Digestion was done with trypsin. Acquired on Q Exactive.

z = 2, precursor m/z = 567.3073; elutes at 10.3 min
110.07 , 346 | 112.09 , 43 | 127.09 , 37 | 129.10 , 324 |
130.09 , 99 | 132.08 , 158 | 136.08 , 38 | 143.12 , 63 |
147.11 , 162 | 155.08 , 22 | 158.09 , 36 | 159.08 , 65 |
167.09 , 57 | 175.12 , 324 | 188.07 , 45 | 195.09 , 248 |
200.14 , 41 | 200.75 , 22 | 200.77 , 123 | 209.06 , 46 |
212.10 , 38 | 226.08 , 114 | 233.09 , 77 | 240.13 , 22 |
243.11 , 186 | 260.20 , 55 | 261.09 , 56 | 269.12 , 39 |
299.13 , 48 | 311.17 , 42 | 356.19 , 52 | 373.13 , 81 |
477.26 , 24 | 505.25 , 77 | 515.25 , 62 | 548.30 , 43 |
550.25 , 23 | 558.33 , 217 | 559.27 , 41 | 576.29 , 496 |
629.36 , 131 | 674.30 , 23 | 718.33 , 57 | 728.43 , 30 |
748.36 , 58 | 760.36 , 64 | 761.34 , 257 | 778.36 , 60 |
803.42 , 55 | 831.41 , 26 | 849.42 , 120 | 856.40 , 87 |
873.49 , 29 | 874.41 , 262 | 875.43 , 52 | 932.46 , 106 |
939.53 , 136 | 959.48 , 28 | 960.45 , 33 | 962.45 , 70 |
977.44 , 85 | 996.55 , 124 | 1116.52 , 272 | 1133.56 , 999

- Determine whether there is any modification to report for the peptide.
  No reportable modification.

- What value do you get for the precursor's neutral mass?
  The neutral mass is 1132.600 Da, from (m/z − 1.00728) × 2.

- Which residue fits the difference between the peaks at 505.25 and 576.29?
  The gap is 71.04, which matches alanine (A), residue mass 71.04.

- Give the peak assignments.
  110.07  H immonium
129.10  y1-H2O+
130.09  y1-NH3+
147.11  y1+
167.09  a2+
195.09  b2+
260.20  y2+
269.12  internal-GPN
299.13  internal-PSN
311.17  internal-PNV
477.26  a5+
505.25  b5+
558.33  y5+
559.27  b6-NH3+
576.29  b6+
629.36  y6+
728.43  y7+
856.40  b9-H2O+
874.41  b9+
939.53  y9+
996.55  y10+

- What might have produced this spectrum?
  {"HGPNVAPSNLK": "confident, 99%"}

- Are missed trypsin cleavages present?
  Missed sites: 0.

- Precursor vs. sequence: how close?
  The theoretical m/z is 567.3067, which gives an error of +1.0 ppm.

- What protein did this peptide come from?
  Glutathione peroxidase (Gtpx1, A0A7M7H4M0), residues 174 to 184 (shared; other genes: 1).

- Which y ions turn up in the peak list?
  y1, y2, y5, y6, y7, y9 and y10.